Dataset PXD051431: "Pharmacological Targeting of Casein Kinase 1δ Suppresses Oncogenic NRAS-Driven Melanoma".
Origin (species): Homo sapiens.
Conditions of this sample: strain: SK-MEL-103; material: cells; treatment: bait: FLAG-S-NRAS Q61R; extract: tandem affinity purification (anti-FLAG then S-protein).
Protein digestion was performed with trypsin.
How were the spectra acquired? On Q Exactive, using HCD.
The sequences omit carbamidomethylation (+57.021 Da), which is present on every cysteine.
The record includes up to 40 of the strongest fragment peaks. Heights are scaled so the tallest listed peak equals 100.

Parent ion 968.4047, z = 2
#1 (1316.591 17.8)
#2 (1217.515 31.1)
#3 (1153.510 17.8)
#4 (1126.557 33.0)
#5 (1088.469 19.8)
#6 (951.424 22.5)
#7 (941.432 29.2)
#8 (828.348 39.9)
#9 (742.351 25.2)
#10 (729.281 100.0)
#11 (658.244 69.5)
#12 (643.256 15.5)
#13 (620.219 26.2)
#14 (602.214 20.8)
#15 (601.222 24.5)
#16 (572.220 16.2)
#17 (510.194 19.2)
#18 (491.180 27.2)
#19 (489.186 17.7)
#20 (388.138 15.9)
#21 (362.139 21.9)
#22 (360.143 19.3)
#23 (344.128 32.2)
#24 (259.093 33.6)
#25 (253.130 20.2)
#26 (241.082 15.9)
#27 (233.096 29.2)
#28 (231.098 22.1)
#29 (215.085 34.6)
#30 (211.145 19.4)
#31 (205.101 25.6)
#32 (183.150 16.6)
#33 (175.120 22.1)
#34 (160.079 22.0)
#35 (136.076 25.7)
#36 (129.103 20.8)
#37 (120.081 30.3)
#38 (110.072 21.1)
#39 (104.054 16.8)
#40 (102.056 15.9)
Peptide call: MTEEEVEM(+15.99)LVAGHEDSN
Assignment confidence: 0.99
Modifications: oxidation on M8
Elemental formula: C77H122N20O34S2
Mass error: +3.9 ppm
Bond coverage: 11 of 16
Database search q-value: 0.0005
Protein match: Myosin light polypeptide 6 (MYL6, P60660)
Residues: 120-136
Protein's organism: Homo sapiens
Order not shown by the fragments: M1-T2, H13-N17
Peak annotations: imm E at 102.056, imm M at 104.054, imm H at 110.072, a2 at 205.101, b2-H2O at 215.085, internal TE at 231.098, b2 at 233.096, internal EE-H2O at 241.082, internal EE at 259.093, b3-H2O at 344.128, internal TEE at 360.143, b3 at 362.139, internal EEE at 388.138, internal TEEE at 489.186, b4 at 491.180, y5 at 601.222, b5-H2O at 602.214, b5 at 620.219, y6 at 658.244, y7 at 729.281, y8 at 828.348, y9 at 941.432, y10 at 1088.469, y11-CH4SO at 1153.510, y11 at 1217.515, y12 at 1316.591